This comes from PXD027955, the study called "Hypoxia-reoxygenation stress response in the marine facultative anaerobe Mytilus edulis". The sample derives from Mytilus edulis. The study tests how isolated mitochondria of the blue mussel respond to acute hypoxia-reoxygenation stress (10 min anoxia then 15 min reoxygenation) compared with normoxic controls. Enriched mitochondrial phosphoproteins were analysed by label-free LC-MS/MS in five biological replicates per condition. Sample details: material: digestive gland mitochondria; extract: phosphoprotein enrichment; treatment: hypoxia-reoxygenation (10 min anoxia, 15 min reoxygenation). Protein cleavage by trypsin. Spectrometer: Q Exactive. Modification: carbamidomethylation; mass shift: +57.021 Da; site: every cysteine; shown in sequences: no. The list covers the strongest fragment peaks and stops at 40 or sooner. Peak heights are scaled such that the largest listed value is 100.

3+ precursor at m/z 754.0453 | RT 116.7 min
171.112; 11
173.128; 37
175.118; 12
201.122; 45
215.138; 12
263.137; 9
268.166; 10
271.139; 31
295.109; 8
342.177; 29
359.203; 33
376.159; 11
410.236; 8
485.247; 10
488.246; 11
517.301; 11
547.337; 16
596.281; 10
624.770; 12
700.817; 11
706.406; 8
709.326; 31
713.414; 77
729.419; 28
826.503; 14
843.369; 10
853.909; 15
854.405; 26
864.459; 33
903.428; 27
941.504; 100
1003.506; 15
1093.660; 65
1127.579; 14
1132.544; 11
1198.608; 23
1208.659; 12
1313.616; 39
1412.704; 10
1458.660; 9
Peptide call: GVNAIVYMVDAADPDKIEPSR
Reliability: very high
Elemental formula: C98H158N26O33S
Monoisotopic mass: 2259.1205 Da
Mass error: -2.9 ppm
Backbone bonds with an ion: 13 of 20
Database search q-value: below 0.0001
Marked peaks:
175.118  y1
359.203  y3
488.246  y4
729.419  y6
941.504  y8
1127.579  y10
1198.608  y11
1313.616  y12
1412.704  y13
853.909  y15^2
903.428  y16^2
271.139  b3
342.177  b4
263.137  internal VY
295.109  internal YM
854.405  y15^2 13C